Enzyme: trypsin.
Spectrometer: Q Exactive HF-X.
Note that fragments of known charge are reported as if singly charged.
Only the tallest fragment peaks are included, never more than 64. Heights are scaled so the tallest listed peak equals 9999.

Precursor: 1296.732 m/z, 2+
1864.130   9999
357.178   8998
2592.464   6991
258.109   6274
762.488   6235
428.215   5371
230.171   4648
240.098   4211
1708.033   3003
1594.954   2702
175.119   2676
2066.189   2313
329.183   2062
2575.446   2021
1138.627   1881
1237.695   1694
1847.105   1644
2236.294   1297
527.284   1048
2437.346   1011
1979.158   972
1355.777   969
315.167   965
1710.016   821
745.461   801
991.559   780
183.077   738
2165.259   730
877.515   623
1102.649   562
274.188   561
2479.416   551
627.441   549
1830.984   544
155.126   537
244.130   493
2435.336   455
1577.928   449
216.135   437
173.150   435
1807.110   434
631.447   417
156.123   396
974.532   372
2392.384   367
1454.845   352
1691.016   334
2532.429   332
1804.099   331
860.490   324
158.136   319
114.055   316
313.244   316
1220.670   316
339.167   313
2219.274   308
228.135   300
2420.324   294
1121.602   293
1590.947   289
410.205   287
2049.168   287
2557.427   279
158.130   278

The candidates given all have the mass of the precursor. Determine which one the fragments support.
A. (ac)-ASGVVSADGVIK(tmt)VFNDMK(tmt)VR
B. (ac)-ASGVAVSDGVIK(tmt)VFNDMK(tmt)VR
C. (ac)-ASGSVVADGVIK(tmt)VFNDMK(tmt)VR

B ((ac)-ASGVAVSDGVIK(tmt)VFNDMK(tmt)VR). Ion matches (b and y): 22 for A, 26 for B and 20 for C.

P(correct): 99%
Fragment annotation:
mz,ion
1864.130,y12
357.178,b4
2592.464,parent
258.109,b3
762.488,y4
428.215,b5
230.171,tag ion
240.098,b3-H2O
1708.033,y10
1594.954,y9
175.119,y1
2066.189,y14
329.183,a4
1138.627,y7
1237.695,y8
1847.105,y12-NH3
2236.294,y16
527.284,b6
1979.158,y13
1355.777,b12
315.167,SGVA internal
745.461,y4-NH3
991.559,y6
183.077,b2-H2O
2165.259,y15
877.515,y5
274.188,y2
2479.416,y19
627.441,GVIK(tmt) internal
1830.984,b16
244.130,SGV internal
1577.928,y9-NH3
1807.110,y11
631.447,y3
974.532,y6-NH3
2392.384,y18
1454.845,b13
1691.016,y10-NH3
860.490,y5-NH3
114.055,b1
1220.670,y8-NH3
339.167,b4-H2O
2219.274,y16-NH3
228.135,GVA internal
1121.602,y7-NH3
410.205,b5-H2O
2049.168,y14-NH3